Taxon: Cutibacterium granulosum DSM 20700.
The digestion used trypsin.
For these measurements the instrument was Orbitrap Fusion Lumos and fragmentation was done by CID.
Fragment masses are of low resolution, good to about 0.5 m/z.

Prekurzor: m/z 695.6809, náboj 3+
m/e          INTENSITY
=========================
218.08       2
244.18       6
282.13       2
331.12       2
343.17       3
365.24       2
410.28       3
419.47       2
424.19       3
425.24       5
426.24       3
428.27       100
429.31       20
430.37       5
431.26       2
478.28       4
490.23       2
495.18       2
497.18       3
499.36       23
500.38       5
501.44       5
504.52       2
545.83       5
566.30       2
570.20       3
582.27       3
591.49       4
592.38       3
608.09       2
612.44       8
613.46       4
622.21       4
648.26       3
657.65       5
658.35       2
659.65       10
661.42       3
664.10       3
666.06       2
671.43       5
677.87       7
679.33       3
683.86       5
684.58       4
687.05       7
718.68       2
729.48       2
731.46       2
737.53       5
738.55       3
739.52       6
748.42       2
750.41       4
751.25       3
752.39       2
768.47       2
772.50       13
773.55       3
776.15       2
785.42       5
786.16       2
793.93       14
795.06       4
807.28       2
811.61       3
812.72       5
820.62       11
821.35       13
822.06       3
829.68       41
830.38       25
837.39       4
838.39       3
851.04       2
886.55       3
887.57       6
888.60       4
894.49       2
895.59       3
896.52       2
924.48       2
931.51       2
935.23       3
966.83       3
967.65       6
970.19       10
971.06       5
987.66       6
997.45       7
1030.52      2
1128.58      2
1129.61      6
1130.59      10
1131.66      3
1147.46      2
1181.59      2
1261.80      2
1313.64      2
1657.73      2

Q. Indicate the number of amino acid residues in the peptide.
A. 19 residues.

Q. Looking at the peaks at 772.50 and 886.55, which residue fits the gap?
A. That is a gap of 114.05, so it matches asparagine (N) (residue mass 114.04).

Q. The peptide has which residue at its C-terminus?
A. Lysine, i.e. K.

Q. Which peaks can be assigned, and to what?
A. y4 at 428.27, y5 +A at 499.36, y6 +L at 612.44, y7 +C[Carbamidomethyl] at 772.50, y8 +N at 886.55, y9 +T at 987.66, b3 +HNI at 365.24, b4 +I at 478.28, b6 +SN at 679.33, b7 +A at 750.41, b8 +S at 837.39, b9 +C[Carbamidomethyl] at 997.45, b12 +TTN at 1313.64, b13²⁺ +C[Carbamidomethyl] at 737.53, b14²⁺ +L at 793.93, b15 +A at 1657.73, b15²⁺ at 829.68, b18²⁺ +PLA at 970.19, y12-H2O²⁺ at 659.65, b6-H2O at 661.42, b11-H2O at 1181.59, b15-H2O²⁺ at 820.62, b15-NH3²⁺ at 821.35, y4 M+1 at 429.31, y5 M+1 at 500.38, y6 M+1 at 613.46, b7 M+1 at 751.25, y7 M+1 at 773.55

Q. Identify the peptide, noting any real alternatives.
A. HNIISNASC[Carbamidomethyl]TTNC[Carbamidomethyl]LAPLAK (very strong)

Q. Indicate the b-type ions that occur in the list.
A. b3, b4, b6, b7, b8, b9, b12, b13, b14, b15 and b18.